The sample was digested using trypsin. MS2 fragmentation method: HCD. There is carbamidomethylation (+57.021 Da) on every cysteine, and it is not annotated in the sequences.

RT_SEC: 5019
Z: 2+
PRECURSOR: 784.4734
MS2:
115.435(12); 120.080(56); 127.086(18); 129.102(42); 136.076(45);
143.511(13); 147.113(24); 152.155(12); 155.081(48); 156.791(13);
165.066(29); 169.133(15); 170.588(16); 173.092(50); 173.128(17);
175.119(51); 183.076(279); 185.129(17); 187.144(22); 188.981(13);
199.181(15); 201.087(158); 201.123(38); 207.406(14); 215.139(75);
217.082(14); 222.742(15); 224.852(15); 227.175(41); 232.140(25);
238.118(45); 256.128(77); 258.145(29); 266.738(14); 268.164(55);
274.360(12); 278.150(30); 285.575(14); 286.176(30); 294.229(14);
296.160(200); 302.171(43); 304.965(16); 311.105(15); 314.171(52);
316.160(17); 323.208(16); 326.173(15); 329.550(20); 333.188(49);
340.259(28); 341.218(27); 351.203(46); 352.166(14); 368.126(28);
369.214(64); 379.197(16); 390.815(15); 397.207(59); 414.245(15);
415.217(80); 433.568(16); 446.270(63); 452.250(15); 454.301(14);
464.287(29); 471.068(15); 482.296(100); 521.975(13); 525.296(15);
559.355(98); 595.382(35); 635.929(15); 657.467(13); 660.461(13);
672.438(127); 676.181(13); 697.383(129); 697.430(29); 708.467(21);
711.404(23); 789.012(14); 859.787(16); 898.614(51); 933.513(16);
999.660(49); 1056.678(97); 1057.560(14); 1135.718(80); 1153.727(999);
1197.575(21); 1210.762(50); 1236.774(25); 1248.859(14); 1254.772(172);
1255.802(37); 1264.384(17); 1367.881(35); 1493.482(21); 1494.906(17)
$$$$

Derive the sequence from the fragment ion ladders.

For precursor m/z 784.4734 and charge 2+: neutral mass 1566.932 Da.

The y ladder begins at 19.018 (water plus a proton) and is read from the C-terminus:
y1 175.119: +156.101 = R
y2 232.140: +57.021 = G
y3 333.188: +101.048 = T
y4 446.270: +113.082 = L/I
y5 559.355: +113.085 = L/I
y6 672.438: +113.083 = L/I
y8 898.614: +226.176 = perhaps L/I + L/I
y9 999.660: +101.046 = T
y10 1056.678: +57.018 = G
y11 1153.727: +97.049 = P
y12 1254.772: +101.045 = T
Spacing between the final y ion and MH+: 313.17 = residues not identified by this step

The b series goes from the N-terminus, and its starting value is a proton (1.007):
b2 201.087: +200.080 = a gap, perhaps A + E
b3 314.171: +113.084 = L/I
b4 415.217: +101.046 = T

Result: <200.080>LTPGT<226.176>LLLTGR, incomplete where a mass is shown. Each L may be isoleucine.

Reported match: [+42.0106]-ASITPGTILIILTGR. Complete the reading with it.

- [+42.0106]-AS: calculated 200.080, observed 200.080
- IL: calculated 226.168, observed 226.176
Its calculated mass is 1566.934 Da, and the precursor gives 1566.932.

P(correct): 0.99
Ion assignments: 127.09 -> int(PG-CO), 155.08 -> int(PG), 173.09 -> a2, 173.13 -> int(SI-CO), 175.12 -> y1, 183.08 -> b2-H2O, 187.14 -> int(IT-CO), 199.18 -> int(IL-CO), 201.09 -> b2, 201.12 -> int(SI), 215.14 -> int(IT), 227.18 -> int(IL), 232.14 -> y2, 238.12 -> int(TPG-H2O), 256.13 -> int(TPG), 286.18 -> a3, 296.16 -> b3-H2O, 302.17 -> int(SIT), 314.17 -> b3, 316.16 -> y3-NH3, 333.19 -> y3, 340.26 -> int(ILI), 369.21 -> int(ITPG), 397.21 -> b4-H2O, 415.22 -> b4, 446.27 -> y4, 482.30 -> int(PGTIL), 559.36 -> y5, 595.38 -> int(PGTILI), 672.44 -> y6, 898.61 -> y8, 999.66 -> y9, 1056.68 -> y10, 1135.72 -> y11-H2O, 1153.73 -> y11, 1236.77 -> y12-H2O, 1254.77 -> y12